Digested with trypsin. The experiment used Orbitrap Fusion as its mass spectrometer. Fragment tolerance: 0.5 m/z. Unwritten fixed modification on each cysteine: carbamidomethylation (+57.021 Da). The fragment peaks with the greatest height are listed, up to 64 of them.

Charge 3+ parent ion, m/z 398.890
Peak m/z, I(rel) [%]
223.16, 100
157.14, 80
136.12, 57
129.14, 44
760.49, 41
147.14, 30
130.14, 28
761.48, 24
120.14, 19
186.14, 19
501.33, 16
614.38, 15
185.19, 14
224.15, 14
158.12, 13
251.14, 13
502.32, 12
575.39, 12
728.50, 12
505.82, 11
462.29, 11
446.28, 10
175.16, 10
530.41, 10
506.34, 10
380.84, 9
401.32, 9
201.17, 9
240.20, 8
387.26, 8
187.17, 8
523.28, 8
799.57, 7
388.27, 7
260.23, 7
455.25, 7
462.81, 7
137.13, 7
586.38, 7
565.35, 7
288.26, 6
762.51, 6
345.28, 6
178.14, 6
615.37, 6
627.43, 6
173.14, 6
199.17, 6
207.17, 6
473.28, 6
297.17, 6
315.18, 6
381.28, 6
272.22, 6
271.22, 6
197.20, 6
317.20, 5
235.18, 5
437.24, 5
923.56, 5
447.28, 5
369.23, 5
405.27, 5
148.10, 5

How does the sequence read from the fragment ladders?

Neutral precursor mass: 1193.648 Da, from m/z 398.890 at charge 3+.

y ladder from the C-terminus, baseline water + proton = 19.018:
y1 147.14: +128.12 = K/Q
y2 260.23: +113.09 = L/I
y3 446.28: +186.05 = W
y4 575.39: +129.11 = E
y6 760.49: +185.10 = a mass that would fit A + N, or G + K/Q
y7 923.56: +163.07 = Y
MH+ - last y ion: 271.10 = a mass that would fit D + R

Start at 1.007 (a proton) and follow the b series from the N-terminus:
b2 185.19: +184.18 = a mass that would fit A + L/I, or P + S
b3 272.22: +87.03 = S

That gives <gap 184.18>SY<gap 185.10>EWL(K/Q); these steps do not settle the rest. Mass does not tell L from I, so L stands for either.

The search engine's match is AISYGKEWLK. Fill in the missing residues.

The gap of 184.18 is AI, calculated 184.121.
The gap of 185.10 is GK, calculated 185.116.
Total: 1193.644 Da calculated, 1193.648 Da from the precursor.

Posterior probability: 0.99
Assignments: 129.14 -> y1-H2O, 136.12 -> imm. Y, 147.14 -> y1, 157.14 -> a2, 185.19 -> b2, 260.23 -> y2, 272.22 -> b3, 288.26 -> y4^2, 380.84 -> y6^2, 446.28 -> y3, 462.29 -> y7^2, 505.82 -> y8^2, 575.39 -> y4, 760.49 -> y6, 761.48 -> y6 13C, 923.56 -> y7